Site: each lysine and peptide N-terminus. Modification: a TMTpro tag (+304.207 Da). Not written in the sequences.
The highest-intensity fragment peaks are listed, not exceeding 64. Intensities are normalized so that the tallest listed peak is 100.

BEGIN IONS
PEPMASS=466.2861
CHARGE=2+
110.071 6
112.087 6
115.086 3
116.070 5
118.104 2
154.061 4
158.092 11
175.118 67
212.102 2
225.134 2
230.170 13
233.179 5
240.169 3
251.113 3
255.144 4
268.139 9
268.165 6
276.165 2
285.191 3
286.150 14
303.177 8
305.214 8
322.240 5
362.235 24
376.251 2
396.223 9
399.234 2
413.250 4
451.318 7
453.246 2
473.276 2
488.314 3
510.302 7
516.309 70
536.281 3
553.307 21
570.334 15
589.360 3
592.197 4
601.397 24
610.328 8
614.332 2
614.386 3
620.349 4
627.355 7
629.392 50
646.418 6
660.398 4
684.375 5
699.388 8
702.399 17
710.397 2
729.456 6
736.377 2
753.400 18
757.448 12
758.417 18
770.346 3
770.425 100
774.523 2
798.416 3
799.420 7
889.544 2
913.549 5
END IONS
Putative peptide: GPGLGAR
Estimated confidence: 80%
Measured neutral mass: 930.558 Da
Peak labels: 516.309 = b3, 175.118 = y1, 629.392 = b4, 601.397 = a4, 362.235 = b1, 553.307 = y6-NH3, 570.334 = y6, 286.150 = y3-NH3, 757.448 = b6, 158.092 = y1-NH3, 396.223 = internal PGLGA, 305.214 = intact tag, 303.177 = y3, 268.165 = internal PGL, 729.456 = a6, 112.087 = R-NH3 immonium, 488.314 = a3, 399.234 = y4-NH3

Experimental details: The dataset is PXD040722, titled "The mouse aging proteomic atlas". The sample comes from Mus musculus. Experimental condition: strain: C57BL/6J; genotype: wild type; mixed in run: ages 6, 15, 24 and 30 months. The protease here was trypsin. Instrument | Orbitrap Fusion Lumos.